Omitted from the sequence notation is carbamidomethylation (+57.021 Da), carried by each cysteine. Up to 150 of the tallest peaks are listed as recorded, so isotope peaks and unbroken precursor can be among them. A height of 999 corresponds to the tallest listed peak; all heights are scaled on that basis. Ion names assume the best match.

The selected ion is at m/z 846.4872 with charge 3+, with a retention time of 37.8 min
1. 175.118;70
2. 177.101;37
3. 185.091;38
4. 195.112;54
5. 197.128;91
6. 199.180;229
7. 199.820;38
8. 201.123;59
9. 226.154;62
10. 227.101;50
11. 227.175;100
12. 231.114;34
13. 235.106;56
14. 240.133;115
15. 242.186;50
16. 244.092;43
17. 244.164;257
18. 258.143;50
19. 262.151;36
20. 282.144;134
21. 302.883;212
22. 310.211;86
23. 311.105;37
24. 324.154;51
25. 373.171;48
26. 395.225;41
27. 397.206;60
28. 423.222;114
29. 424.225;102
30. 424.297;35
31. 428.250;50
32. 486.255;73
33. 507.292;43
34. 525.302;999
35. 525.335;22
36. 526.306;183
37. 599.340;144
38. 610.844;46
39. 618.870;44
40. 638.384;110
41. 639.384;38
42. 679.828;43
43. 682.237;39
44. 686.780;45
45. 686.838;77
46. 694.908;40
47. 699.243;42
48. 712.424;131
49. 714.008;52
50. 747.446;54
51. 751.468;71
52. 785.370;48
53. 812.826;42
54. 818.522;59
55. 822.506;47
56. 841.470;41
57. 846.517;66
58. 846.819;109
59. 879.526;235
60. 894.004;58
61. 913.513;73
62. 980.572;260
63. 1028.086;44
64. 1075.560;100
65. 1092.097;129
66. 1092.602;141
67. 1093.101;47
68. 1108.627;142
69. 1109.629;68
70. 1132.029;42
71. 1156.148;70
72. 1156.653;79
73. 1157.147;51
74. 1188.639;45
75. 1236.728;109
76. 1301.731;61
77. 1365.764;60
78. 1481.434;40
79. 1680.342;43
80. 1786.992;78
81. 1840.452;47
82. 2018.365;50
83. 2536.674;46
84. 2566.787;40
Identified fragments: 185.091 -> internal PS | 195.112 -> internal PP | 199.180 -> a2 | 201.123 -> internal LS | 226.154 -> y2-H2O | 227.175 -> b2 | 235.106 -> internal SF | 240.133 -> internal KE-H2O | 242.186 -> internal LK | 244.164 -> y2 | 258.143 -> internal KE | 282.144 -> internal PPS | 373.171 -> internal KED | 395.225 -> internal LPPS | 428.250 -> y4 | 486.255 -> internal LKED | 507.292 -> y5-H2O | 525.302 -> y5 | 526.306 -> y5 iso1 | 599.340 -> b5 | 618.870 -> y12++ | 638.384 -> y6 | 639.384 -> y6 iso1 | 712.424 -> b6 | 751.468 -> y7 | 822.506 -> y8 | 879.526 -> y9 | 894.004 -> b16++ | 913.513 -> y17++ | 980.572 -> y10 | 1092.097 -> y20++ | 1092.602 -> y20++ iso1 | 1093.101 -> y20++ iso2 | 1108.627 -> y11 | 1109.629 -> y11 iso1 | 1156.148 -> y21++ | 1156.653 -> y21++ iso1 | 1157.147 -> y21++ iso2 | 1236.728 -> y12 | 1301.731 -> b11 | 1365.764 -> y13 | 1786.992 -> b16
Shortlist:
1. ILKEDILSFLEKQTGAILPPSPK [0.99]
Formula: C118H197N27O34
Theoretical neutral mass: 2536.4516 Da
Bonds covered: 15 of 22
From protein: Lipoamide acyltransferase component of branched-chain alpha-keto acid dehydrogenase complex, mitochondrial (Dbt, P53395)
Position in protein: 200-222

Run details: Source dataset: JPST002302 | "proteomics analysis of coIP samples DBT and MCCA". Species: Mus musculus. enzyme=trypsin. The spectra come from Q Exactive, and fragmentation was by HCD.